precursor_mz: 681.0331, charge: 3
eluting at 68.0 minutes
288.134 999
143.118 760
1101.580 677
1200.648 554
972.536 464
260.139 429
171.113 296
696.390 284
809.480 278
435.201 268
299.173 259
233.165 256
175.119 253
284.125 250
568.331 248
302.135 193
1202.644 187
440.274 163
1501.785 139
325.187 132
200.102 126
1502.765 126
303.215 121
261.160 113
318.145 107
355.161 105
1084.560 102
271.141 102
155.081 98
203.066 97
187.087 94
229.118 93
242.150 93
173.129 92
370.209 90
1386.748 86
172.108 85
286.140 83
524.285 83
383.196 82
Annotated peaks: y1 at 175.119 | y2 at 303.215 | y3 at 440.274 | y4 at 568.331 | y5 at 696.390 | y6 at 809.480 | y7 at 972.536 | y8 at 1101.580 | y9 at 1200.648 | y11 at 1386.748 | y12 at 1501.785 | b2 at 171.113 | b3 at 299.173 | b4 at 370.209 | y8-NH3 at 1084.560 | a2 at 143.118 | int QA-CO at 172.108 | int QA at 200.102 | int DS at 203.066 | int VE at 229.118 | int IQ at 242.150 | int QAA at 271.141 | int VDS-H2O at 284.125 | int AVD at 286.140 | int VDS at 302.135
Interpretation: GIQAAVDSVVEYLQQHKR, probability 99%
Formula: C89H145N27O28
Monoisotopic mass: 2040.0752 Da
Mass error: +1.1 ppm
Intensity explained: 65%
Cleavages seen: 14 of 17
Protein: Heat shock protein 60 (MMYC01_201385, A0A175WCI9)
Neutral mass: 2040.077 Da

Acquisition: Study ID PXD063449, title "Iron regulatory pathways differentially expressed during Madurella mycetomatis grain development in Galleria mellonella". The sample was prepared from Madurella mycetomatis. Conditions of this sample: strain: MM55; material: mycelia; treatment: iron limitation; time: 7 days; medium: iron-deplete yeast nitrogen base with glucose and glutamine, pH 6.5; extract: SDS lysate, FASP tryptic digest. enzyme=trypsin. These are HCD spectra acquired on Q Exactive.